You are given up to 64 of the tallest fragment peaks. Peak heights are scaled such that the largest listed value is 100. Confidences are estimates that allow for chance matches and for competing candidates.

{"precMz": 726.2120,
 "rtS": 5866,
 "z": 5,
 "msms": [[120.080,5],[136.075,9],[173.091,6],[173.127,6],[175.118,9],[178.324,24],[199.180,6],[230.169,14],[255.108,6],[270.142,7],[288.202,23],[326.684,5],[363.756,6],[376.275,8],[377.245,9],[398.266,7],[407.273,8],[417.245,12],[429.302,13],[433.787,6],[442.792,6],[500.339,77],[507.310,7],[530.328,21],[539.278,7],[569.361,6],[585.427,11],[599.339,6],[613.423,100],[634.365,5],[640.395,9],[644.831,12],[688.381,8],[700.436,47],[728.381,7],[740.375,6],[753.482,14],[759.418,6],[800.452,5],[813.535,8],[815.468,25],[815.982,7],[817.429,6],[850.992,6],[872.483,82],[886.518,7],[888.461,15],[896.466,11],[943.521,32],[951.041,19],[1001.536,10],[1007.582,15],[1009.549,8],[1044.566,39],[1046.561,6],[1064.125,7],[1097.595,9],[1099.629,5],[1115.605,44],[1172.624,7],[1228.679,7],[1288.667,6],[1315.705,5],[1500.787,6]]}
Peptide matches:
1) K(+229.16)AAIISAEGDSK(+229.16)AAELIANSLATAGDGLIELR [probable]
2) (+229.16)-KAAIISAEGDSK(+229.16)AAELIANSLATAGDGLIELR [unlikely]
Too few site-determining ions to place the modification firmly.
Molecular formula: C152[13C]8H274N40[15N]2O52; Calculated monoisotopic mass: 3626.0296 Da; Cleavages seen: 23 of 31; Precursor neutral mass: 3626.024 Da; Order taken from the database: K1-A2, G9-A13, A18-S20, G27-L28
What each peak is (top candidate):
mz,ion
173.091,internal-AT
175.118,y1
230.169,tag ion
288.202,y2
363.756,b5²⁺
398.266,b6-H2O²⁺
407.273,b6²⁺
417.245,y3
429.302,b2
433.787,b7-H2O²⁺
442.792,b7²⁺
500.339,b3
507.310,b8²⁺
530.328,y4
585.427,a4
613.423,b4
634.365,b15³⁺
700.436,y6
800.452,b20³⁺
813.535,b6
815.468,y7
850.992,b13²⁺
872.483,y8
886.518,b14²⁺
943.521,y9
951.041,b15²⁺
1007.582,b16²⁺
1044.566,y10
1064.125,b17²⁺
1097.595,y11-H2O
1115.605,y11
1228.679,y12
1500.787,y15

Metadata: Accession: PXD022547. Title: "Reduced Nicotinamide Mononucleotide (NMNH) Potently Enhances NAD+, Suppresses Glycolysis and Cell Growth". Species: Homo sapiens. Digested with trypsin. The peptide ions were fragmented by HCD; the mass spectrometer was Orbitrap Fusion Lumos.